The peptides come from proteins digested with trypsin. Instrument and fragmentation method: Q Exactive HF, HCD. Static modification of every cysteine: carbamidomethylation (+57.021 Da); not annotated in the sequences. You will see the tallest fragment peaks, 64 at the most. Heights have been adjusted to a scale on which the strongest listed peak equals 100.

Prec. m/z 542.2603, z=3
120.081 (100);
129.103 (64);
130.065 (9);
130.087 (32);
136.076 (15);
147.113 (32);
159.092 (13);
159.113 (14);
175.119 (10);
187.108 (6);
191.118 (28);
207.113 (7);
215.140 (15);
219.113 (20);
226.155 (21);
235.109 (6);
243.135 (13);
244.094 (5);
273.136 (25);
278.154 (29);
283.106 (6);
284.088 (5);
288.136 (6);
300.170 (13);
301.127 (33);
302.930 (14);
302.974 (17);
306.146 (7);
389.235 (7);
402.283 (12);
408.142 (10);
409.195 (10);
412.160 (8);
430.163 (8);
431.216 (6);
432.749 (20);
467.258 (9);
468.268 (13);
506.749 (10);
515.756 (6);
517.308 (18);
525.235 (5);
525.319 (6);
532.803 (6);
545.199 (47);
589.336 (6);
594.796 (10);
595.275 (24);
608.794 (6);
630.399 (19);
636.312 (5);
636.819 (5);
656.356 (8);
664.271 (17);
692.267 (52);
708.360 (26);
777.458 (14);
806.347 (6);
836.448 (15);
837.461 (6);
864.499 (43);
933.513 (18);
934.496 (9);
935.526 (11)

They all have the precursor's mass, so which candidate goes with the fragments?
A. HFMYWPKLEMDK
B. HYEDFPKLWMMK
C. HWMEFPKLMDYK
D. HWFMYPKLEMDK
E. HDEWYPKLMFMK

B

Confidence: 99%
Identified fragments:
ion	m/z
y1	147.113
y2	278.154
y3	409.195
y4	595.275
y5	708.360
y6	836.448
y7	933.513
y7^2	467.258
b2	301.127
b4	545.199
b5	692.267
b8^2	515.756
b9^2	608.794
y1-H2O	129.103
y1-NH3	130.087
b3-H2O	412.160
b8-H2O^2	506.749
a2	273.136
a5	664.271
int PK	226.155
int LW	300.170
int YED	408.142
int PKLW	525.319
int PKLWM	656.356
immonium F	120.081
immonium Y	136.076
immonium W	159.092